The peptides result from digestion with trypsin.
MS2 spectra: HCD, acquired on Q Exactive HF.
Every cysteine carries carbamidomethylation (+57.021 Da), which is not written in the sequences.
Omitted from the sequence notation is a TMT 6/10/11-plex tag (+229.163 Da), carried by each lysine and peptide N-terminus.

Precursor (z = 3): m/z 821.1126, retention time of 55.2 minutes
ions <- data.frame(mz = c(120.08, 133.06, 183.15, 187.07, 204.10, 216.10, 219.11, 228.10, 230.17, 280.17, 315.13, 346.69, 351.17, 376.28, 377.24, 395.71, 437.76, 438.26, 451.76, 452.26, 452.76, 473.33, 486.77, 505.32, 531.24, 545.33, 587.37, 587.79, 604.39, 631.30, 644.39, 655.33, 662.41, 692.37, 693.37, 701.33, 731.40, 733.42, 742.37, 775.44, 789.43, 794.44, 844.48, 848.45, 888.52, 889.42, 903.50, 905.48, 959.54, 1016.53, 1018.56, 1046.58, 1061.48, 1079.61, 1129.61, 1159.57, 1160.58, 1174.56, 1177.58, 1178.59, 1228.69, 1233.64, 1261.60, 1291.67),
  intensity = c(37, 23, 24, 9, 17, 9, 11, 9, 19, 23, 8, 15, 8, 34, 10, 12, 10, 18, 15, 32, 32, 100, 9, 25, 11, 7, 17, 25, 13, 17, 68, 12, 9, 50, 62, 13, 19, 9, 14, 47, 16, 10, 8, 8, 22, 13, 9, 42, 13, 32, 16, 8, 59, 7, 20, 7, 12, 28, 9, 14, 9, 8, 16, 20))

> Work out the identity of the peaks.
| m/z | ion |
|---|---|
| 905.48 | y6 |
| 376.28 | y1 |
| 1016.53 | b7 |
| 505.32 | y2 |
| 1129.61 | b8 |
| 731.40 | b4 |
| 230.17 | whole tag |
| 1018.56 | y7 |
| 604.39 | y3 |
| 733.42 | y4 |
| 1228.69 | b9 |
| 848.45 | y5 |
| 844.48 | b5 |
| 1233.64 | y9 |

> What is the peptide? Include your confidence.
DCLLIDGLVSQLGDEVEK
Match probability: 99%

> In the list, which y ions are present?
y1, y2, y3, y4, y5, y6, y7 and y9.

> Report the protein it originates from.
AT hook containing transcription factor 1 (Ahctf1, A0A0G2K160), residues 793 to 810; it is shared, with other genes numbering 1.

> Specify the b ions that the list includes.
b4, b5, b7, b8 and b9.

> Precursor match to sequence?
The error is -1.1 ppm, given a calculated m/z of 821.1135.